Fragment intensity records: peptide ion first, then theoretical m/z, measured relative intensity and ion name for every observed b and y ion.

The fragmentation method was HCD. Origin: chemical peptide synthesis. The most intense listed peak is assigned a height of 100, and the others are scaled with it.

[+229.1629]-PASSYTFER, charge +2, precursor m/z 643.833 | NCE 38
175.1190 100 y1
304.1616 6 y2
327.2230 2 b1
398.2601 18 b2
451.2299 6 y3
485.2921 14 b3
552.2776 5 y4
572.3242 25 b4
715.3409 4 y5
735.3875 24 b5
802.3730 7 y6
836.4351 28 b6
889.4050 10 y7
960.4421 9 y8
983.5035 9 b7
1112.5461 17 b8

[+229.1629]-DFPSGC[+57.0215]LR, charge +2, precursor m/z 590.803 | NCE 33
175.1190 65 y1
288.2030 8 y2
345.1971 100 b1
418.7078 2 y7^2
448.2337 2 y3
492.2656 51 b2
505.2551 4 y4
589.3184 5 b3
592.2872 7 y5
676.3503 17 b4
689.3399 52 y6
733.3718 25 b5
836.4083 81 y7
893.4025 41 b6
1006.4865 14 b7

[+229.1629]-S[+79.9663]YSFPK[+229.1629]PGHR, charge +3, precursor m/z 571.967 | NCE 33
175.1190 100 y1
233.6297 1 y4^2
312.1779 5 y2
397.1686 24 b1
460.7850 70 y6^2
466.2521 34 y4
534.3192 50 y7^2
577.8352 24 y8^2
624.8251 46 b6^2
647.2639 2 b3
659.3669 41 y9^2
701.8622 5 b8^2
770.3917 25 b9^2
794.3323 4 b4
920.5627 3 y6

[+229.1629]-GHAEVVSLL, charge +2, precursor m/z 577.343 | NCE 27
245.1860 18 y2
312.6688 27 b4^2
332.2180 8 y3
362.2030 100 b5^2
411.7372 65 b6^2
431.2864 5 y4
455.2532 98 b7^2
495.2877 2 b3
511.7953 10 b8^2
624.3303 12 b4
723.3987 20 b5
822.4671 27 b6
909.4991 12 b7

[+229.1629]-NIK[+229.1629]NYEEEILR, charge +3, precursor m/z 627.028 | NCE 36
175.1190 49 y1
288.2030 5 y2
344.2131 14 b1
401.2871 16 y3
407.7812 10 b3^2
457.2972 6 b2
464.8026 14 b4^2
530.3297 12 y4
546.3343 12 b5^2
610.8556 29 b6^2
659.3723 12 y5
675.3769 37 b7^2
711.8931 11 y9^2
739.8982 100 b8^2
768.4352 11 y10^2
788.4149 10 y6
796.4402 33 b9^2
852.9822 21 b10^2
951.4782 7 y7
1065.5211 11 y8
1478.7892 2 b8

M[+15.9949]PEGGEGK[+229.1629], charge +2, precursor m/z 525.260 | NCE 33
245.0954 40 b2
374.1380 20 b3
376.2757 26 y1
433.2972 86 y2
451.7427 67 y7^2
562.3398 26 y3
619.3613 30 y4
676.3827 100 y5
805.4253 39 y6
902.4781 13 y7

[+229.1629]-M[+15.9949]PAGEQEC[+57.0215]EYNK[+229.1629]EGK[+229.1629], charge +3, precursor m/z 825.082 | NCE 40
376.2757 32 y1
377.2056 63 b1
433.2972 100 y2
460.3025 16 y4^2
474.2584 2 b2
517.3240 22 y5^2
545.2955 5 b3
562.3398 56 y3
598.8556 28 y6^2
663.3769 13 y7^2
731.3596 8 b5
743.3922 33 y8^2
807.9135 11 y9^2
871.9428 18 y10^2
919.5977 21 y4
936.4641 7 y11^2
956.4527 9 b12^2
964.9749 29 y12^2
988.4607 4 b7
1000.4934 20 y13^2
1033.6406 34 y5
1049.0198 95 y14^2
1196.7040 20 y6
1325.7466 11 y7
1485.7772 12 y8
1614.8198 5 y9

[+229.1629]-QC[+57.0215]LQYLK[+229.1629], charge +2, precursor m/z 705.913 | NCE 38
358.2288 70 b1
376.2757 100 y1
489.3598 54 y2
518.2595 62 b2
631.3435 41 b3
652.4232 54 y3
759.4021 82 b4
780.4817 32 y4
893.5658 18 y5
922.4654 49 b5
1035.5494 24 b6
1053.5964 35 y6

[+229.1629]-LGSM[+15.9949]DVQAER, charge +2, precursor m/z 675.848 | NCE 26
175.1190 44 y1
304.1616 3 y2
343.2543 27 b1
375.1987 4 y3
400.2757 6 b2
487.3078 4 b3
503.2572 3 y4
602.3256 100 y5
717.3526 3 y6
749.3701 65 b5
848.4385 12 b6
951.4200 3 y8
976.4971 13 b7
1008.4415 23 y9
1047.5342 6 b8
1176.5768 26 b9

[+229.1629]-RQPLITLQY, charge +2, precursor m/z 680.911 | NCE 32
182.0812 4 y1
310.1397 11 y2
362.7370 8 b4^2
386.2713 6 b1
419.2790 17 b5^2
423.2238 2 y3
469.8029 43 b6^2
514.3299 6 b2
524.2715 1 y4
526.3449 43 b7^2
590.3742 100 b8^2
724.4667 7 b4
837.5508 15 b5
847.4924 2 y7
938.5984 15 b6
1051.6825 19 b7
1179.7411 3 b8

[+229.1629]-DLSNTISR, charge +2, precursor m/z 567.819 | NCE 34
175.1190 100 y1
262.1510 13 y2
345.1971 70 b1
375.2350 8 y3
458.2812 22 b2
476.2827 7 y4
545.3132 24 b3
590.3256 9 y5
659.3562 31 b4
677.3577 19 y6
760.4039 58 b5
790.4418 46 y7
873.4879 24 b6
960.5200 21 b7